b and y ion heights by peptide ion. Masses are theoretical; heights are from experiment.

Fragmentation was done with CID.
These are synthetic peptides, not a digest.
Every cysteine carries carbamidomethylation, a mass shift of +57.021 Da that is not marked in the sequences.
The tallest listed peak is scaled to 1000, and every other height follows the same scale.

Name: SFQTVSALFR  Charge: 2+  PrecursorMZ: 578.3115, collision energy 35
175.119   110 [y1]
235.108   80 [b2]
297.174   20 [y5++]
322.187   240 [y2]
346.708   10 [y6++]
363.166   80 [b3]
397.232   30 [y7++]
435.271   160 [y3]
461.261   540 [y8++]
464.214   270 [b4]
506.309   280 [y4]
534.795   120 [y9++]
563.282   660 [b5]
593.341   1000 [y5]
650.314   100 [b6]
692.409   150 [y6]
721.352   50 [b7]
793.457   310 [y7]
834.436   100 [b8]
921.515   130 [y8]
981.504   110 [b9]

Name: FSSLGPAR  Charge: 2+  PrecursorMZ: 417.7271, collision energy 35
175.119   40 [y1]
200.619   10 [y4++]
235.108   230 [b2]
300.677   30 [y6++]
322.140   40 [b3]
343.209   160 [y3]
344.193   20 [y7++]
400.230   1000 [y4]
435.224   70 [b4]
492.245   60 [b5]
513.314   100 [y5]
600.346   490 [y6]
687.378   60 [y7]

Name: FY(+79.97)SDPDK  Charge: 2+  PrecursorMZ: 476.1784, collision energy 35
147.113   40 [y1]
262.140   80 [y2]
359.193   950 [y3]
391.105   230 [b2]
561.251   170 [y5]
593.164   1000 [b4]
690.217   30 [b5]
804.281   50 [y6]
805.244   70 [b6]

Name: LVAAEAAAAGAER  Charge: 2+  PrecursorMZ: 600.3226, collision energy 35
175.119   20 [y1]
213.160   90 [b2]
284.197   80 [b3]
304.162   90 [y2]
355.234   100 [b4]
375.199   190 [y3]
423.209   10 [y9++]
432.220   1000 [y4]
458.728   40 [y10++]
484.277   190 [b5]
494.246   110 [y11++]
503.257   620 [y5]
543.781   90 [y12++]
555.314   320 [b6]
574.294   470 [y6]
626.351   290 [b7]
645.331   430 [y7]
697.388   420 [b8]
716.369   350 [y8]
768.425   810 [b9]
825.446   180 [b10]
845.411   260 [y9]
896.484   90 [b11]
916.448   140 [y10]
987.485   390 [y11]
1025.526   50 [b12]

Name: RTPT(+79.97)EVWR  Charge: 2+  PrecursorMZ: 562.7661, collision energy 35
175.119   180 [y1]
258.156   420 [b2]
268.615   20 [b4++]
295.158   50 [y4++]
333.136   30 [b5++]
355.209   30 [b3]
361.198   800 [y2]
382.671   20 [b6++]
434.192   190 [y6++]
460.267   490 [y3]
475.710   100 [b7++]
536.223   220 [b4]
589.309   1000 [y4]
665.265   100 [b5]
764.334   430 [b6]
770.323   240 [y5]
867.376   450 [y6]
950.413   240 [b7]
968.424   90 [y7]

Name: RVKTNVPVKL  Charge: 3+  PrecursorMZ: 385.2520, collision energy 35
130.602   30 [y2++]
132.102   140 [y1]
228.663   130 [y4++]
243.163   60 [b4++]
256.177   130 [b2]
260.197   170 [y2]
278.197   50 [y5++]
300.185   70 [b5++]
335.218   20 [y6++]
349.719   250 [b6++]
359.265   70 [y3]
398.245   130 [b7++]
447.780   750 [b8++]
449.790   20 [y8++]
456.318   1000 [y4]
485.319   50 [b4]
499.324   30 [y9++]
511.827   740 [b9++]
555.386   50 [y5]
599.362   40 [b5]
669.429   20 [y6]
698.431   190 [b6]
795.484   10 [b7]
894.552   90 [b8]

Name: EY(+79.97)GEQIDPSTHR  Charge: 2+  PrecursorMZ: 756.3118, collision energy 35
312.178   20 [y2]
373.080   20 [b2]
413.226   20 [y3]
477.244   10 [y8++]
500.258   30 [y4]
541.765   30 [y9++]
559.144   30 [b4]
570.276   50 [y10++]
597.310   1000 [y5]
669.256   200 [b11++]
687.202   30 [b5]
691.790   50 [y11++]
712.337   480 [y6]
800.286   80 [b6]
825.421   100 [y7]
915.313   210 [b7]
953.480   70 [y8]
1139.544   50 [y10]
1337.505   40 [b11]

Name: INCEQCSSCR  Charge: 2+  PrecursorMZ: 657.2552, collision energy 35
335.150   150 [y2]
388.165   90 [b3]
422.182   300 [y3]
463.676   60 [y7++]
509.214   450 [y4]
517.208   160 [b4]
543.692   1000 [y8++]
600.713   620 [y9++]
645.266   100 [b5]
669.244   580 [y5]
797.303   630 [y6]
805.297   230 [b6]
892.329   30 [b7]
926.345   420 [y7]
979.361   20 [b8]
1086.376   450 [y8]
1139.391   60 [b9]
1200.419   30 [y9]

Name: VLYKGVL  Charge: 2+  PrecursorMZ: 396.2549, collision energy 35
132.102   40 [y1]
213.160   320 [b2]
330.708   20 [b6++]
376.223   20 [b3]
416.287   20 [y4]
579.350   1000 [y5]
660.408   140 [b6]
692.434   60 [y6]

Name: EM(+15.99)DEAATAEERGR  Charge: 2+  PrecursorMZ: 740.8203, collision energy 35
232.140   30 [y2]
388.242   90 [y3]
409.709   10 [y7++]
445.228   30 [y8++]
480.746   250 [y9++]
517.284   170 [y4]
545.268   1000 [y10++]
592.192   20 [b5]
602.781   140 [y11++]
646.327   30 [y5]
653.764   30 [b12++]
663.229   30 [b6]
676.299   270 [y12++]
717.364   60 [y6]
764.277   10 [b7]
818.411   20 [y7]
889.449   20 [y8]
960.486   30 [y9]
964.356   20 [b9]
1093.399   20 [b10]
1204.555   10 [y11]

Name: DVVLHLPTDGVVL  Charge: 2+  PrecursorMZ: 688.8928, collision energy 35
215.103   20 [b2]
231.170   230 [y2]
314.171   40 [b3]
387.260   20 [y4]
427.255   30 [b4]
495.766   10 [b9++]
502.287   40 [y5]
524.277   100 [b10++]
532.311   10 [y10++]
564.314   160 [b5]
573.811   760 [b11++]
581.845   30 [y11++]
603.335   20 [y6]
623.346   910 [b12++]
631.379   40 [y12++]
677.398   80 [b6]
700.388   70 [y7]
774.451   20 [b7]
813.472   60 [y8]
875.499   60 [b8]
950.531   30 [y9]
990.525   70 [b9]
1047.547   110 [b10]
1063.615   30 [y10]
1146.615   1000 [b11]
1162.683   20 [y11]
1245.684   30 [b12]